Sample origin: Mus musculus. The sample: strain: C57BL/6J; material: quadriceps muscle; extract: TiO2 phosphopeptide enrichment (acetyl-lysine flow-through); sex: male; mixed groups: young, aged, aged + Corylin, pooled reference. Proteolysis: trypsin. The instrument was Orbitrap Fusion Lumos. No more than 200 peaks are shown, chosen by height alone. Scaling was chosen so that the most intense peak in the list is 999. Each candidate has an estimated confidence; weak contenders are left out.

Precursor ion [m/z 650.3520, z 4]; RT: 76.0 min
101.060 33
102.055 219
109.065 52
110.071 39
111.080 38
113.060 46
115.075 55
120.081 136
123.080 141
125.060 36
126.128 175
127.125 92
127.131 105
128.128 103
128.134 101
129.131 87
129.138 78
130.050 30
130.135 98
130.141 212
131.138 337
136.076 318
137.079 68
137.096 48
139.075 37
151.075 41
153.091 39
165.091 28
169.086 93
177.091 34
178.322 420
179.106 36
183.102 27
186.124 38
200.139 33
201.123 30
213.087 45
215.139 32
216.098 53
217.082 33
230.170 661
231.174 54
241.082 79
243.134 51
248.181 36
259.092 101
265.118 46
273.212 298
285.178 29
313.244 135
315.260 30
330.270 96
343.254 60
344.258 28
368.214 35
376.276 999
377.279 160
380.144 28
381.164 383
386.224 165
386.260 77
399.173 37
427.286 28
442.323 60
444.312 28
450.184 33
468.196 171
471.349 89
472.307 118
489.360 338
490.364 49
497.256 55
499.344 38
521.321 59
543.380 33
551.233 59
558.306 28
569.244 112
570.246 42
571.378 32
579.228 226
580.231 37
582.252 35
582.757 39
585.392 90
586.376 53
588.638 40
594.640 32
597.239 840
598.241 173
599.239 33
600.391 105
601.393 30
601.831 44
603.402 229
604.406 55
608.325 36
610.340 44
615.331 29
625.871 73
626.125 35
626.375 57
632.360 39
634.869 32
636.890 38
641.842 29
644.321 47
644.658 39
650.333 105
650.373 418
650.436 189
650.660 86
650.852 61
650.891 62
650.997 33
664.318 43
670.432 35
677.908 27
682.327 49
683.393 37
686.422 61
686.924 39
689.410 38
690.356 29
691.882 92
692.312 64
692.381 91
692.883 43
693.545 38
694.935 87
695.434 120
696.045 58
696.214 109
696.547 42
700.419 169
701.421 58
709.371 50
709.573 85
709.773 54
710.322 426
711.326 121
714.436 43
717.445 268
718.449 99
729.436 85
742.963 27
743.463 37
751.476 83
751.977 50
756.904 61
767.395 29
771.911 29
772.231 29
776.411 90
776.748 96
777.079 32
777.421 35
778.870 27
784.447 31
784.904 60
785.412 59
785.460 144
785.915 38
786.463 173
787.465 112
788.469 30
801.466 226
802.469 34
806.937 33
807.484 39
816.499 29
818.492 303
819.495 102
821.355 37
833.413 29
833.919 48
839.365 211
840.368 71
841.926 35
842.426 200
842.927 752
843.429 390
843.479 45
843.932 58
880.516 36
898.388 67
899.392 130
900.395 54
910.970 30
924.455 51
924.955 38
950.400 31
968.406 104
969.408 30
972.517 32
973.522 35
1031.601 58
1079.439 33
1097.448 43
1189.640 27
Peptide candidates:
1. [+229.1629]-C[+47.9847]SELEEELK[+229.1629]NVTNNLK[+229.1629], 90%
PTMs: a TMT 6/10/11-plex tag on the N-terminus, trioxidation on C1, a TMT 6/10/11-plex tag on K9 and a TMT 6/10/11-plex tag on K16; Theoretical neutral mass: 2597.3827 Da; Precursor mass error: -1.5 ppm; Matched intensity: 53%; Bond coverage: 14 of 15; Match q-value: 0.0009; From protein: Tropomyosin alpha-3 chain (Tpm3, P21107); Species: Mus musculus; Observed mass: 2597.379 Da; Residues whose order the peaks leave open: N10-V11
Fragment annotation: 376.276 = y_1 | 489.360 = y_2 | 603.402 = y_3 | 717.445 = y_4 | 818.492 = y_5 | 1031.601 = y_7 | 694.935 = y_8++ | 751.476 = y_9++ | 880.516 = y_11++ | 381.164 = b_1 | 468.196 = b_2 | 597.239 = b_3 | 710.322 = b_4 | 839.365 = b_5 | 968.406 = b_6 | 1097.448 = b_7 | 471.349 = y_2-H2O | 585.392 = y_3-H2O | 586.376 = y_3-NH3 | 700.419 = y_4-NH3 | 801.466 = y_5-NH3 | 686.422 = y_8-NH3++ | 742.963 = y_9-NH3++ | 807.484 = y_10-NH3++ | 450.184 = b_2-H2O | 579.228 = b_3-H2O | 692.312 = b_4-H2O | 821.355 = b_5-H2O | 950.400 = b_6-H2O | 1079.439 = b_7-H2O | 569.244 = a_3 | 682.327 = a_4 | 201.123 = internal VT | 215.139 = internal EL-CO | 216.098 = internal TN | 217.082 = internal SE | 241.082 = internal EE-H2O | 243.134 = internal EL | 259.092 = internal EE | 444.312 = internal K[+229.1629]N-CO | 472.307 = internal K[+229.1629]N | 571.378 = internal K[+229.1629]NV | 600.391 = internal ELK[+229.1629] | 714.436 = internal ELK[+229.1629]N | 729.436 = internal EELK[+229.1629] | 102.055 = immonium E | 230.170 = whole tag | 126.128 = tag reporter | 127.125 = tag reporter | 127.131 = tag reporter | 128.128 = tag reporter | 128.134 = tag reporter | 129.131 = tag reporter | 129.138 = tag reporter | 130.135 = tag reporter | 130.141 = tag reporter | 131.138 = tag reporter | 231.174 = whole tag M+1 | 377.279 = y_1 M+1 | 490.364 = y_2 M+1 | 570.246 = a_3 M+1 | 580.231 = b_3-H2O M+1 | 598.241 = b_3 M+1 | 599.239 = b_3 M+2 | 601.393 = internal ELK[+229.1629] M+1 | 604.406 = y_3 M+1 | 686.924 = y_8-NH3++ M+1 | 695.434 = y_8++ M+1 | 701.421 = y_4-NH3 M+1 | 711.326 = b_4 M+1 | 718.449 = y_4 M+1 | 743.463 = y_9-NH3++ M+1 | 751.977 = y_9++ M+1 | 802.469 = y_5-NH3 M+1 | 819.495 = y_5 M+1 | 840.368 = b_5 M+1 | 969.408 = b_6 M+1